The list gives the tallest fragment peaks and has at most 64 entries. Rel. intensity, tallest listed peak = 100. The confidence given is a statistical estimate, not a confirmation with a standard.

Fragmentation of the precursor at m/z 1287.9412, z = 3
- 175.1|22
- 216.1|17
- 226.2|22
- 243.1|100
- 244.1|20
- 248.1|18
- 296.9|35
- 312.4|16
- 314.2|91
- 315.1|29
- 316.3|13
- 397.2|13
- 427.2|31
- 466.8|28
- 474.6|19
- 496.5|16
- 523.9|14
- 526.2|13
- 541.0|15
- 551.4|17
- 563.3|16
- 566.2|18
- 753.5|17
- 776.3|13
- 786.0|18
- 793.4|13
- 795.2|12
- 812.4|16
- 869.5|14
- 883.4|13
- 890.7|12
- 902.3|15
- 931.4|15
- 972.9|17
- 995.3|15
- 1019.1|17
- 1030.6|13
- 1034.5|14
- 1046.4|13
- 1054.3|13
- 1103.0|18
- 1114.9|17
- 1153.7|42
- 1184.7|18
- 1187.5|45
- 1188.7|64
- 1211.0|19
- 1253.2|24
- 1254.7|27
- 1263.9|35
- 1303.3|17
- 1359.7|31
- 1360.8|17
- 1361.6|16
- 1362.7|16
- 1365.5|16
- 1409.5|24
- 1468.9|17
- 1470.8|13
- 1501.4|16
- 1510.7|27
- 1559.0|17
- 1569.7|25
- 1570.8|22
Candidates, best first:
  NQALNSTNGELNADDPTAGHSNAPITAPAEVEVADETK (0.90)
Molecular formula: C159H253N47O65
Calculated mass: 3860.7937 Da
Bonds covered: 11 of 37
Source protein: Casein kinase I isoform gamma-2 (CSNK1G2, P78368)
Fragment matches: y2+ 248.1; y5+ 563.3; y11+ 1187.5; y13+ 1359.7; y15+ 1569.7; y21++ 1054.3; y24++ 1211.0; y30++ 1510.7; b2+ 243.1; b3+ 314.2; b4+ 427.2; b9-NH3+ 883.4; y15+ iso1 1570.8

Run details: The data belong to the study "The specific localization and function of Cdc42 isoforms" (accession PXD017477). Organism: Homo sapiens. Sample details: strain: HEK; material: cell lysate; extract: GFP-Trap immunoprecipitation, on-bead trypsin/LysC digest; time: 2 days after transfection. Cleaved with trypsin. Spectra from Orbitrap Fusion, fragmentation method HCD. MS2 resolution: low (0.5 m/z tolerance).